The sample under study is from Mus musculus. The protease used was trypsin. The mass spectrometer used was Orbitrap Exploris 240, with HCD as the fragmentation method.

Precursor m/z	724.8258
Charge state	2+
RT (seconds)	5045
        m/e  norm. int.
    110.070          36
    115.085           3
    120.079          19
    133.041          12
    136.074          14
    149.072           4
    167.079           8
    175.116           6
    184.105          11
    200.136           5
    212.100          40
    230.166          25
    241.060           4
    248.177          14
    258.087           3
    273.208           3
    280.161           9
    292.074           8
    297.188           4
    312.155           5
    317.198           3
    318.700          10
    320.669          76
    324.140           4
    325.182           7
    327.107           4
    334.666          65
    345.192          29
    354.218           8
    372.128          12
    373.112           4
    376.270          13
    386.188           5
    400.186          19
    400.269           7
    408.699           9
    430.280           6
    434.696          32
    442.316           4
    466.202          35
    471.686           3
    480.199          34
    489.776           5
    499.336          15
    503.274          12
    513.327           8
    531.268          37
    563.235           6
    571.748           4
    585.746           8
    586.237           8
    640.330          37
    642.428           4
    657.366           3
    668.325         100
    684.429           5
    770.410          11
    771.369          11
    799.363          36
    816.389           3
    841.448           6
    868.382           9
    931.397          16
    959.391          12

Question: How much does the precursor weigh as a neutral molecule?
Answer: Neutral mass = 2 × (m/z − 1.00728) = 1447.637 Da.

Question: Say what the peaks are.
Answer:
ion	m/z
b(1)	345.19
b(2)	531.27
b(3)	668.33
b(4)	799.36
b(4)^2	400.19
b(5)	959.39
b(5)^2	480.20
b(7)^2	585.75
a(1)	317.20
a(2)	503.27
a(3)	640.33
a(4)	771.37
a(5)	931.40
int. PNI	325.18
int. C[+57.0215]PN	372.13
immonium H	110.07
immonium F	120.08
immonium C(cam)	133.04
intact tag	230.17

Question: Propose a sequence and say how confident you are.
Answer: {"[+229.1629]-DWHMC[+57.0215]PNIF": 0.95}

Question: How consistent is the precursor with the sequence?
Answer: Calculation gives m/z 724.8363, hence an error of -14.4 ppm.

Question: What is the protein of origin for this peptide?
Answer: Oxysterol-binding protein 2 (Osbp2, Q5QNQ6), residues 900 to 908.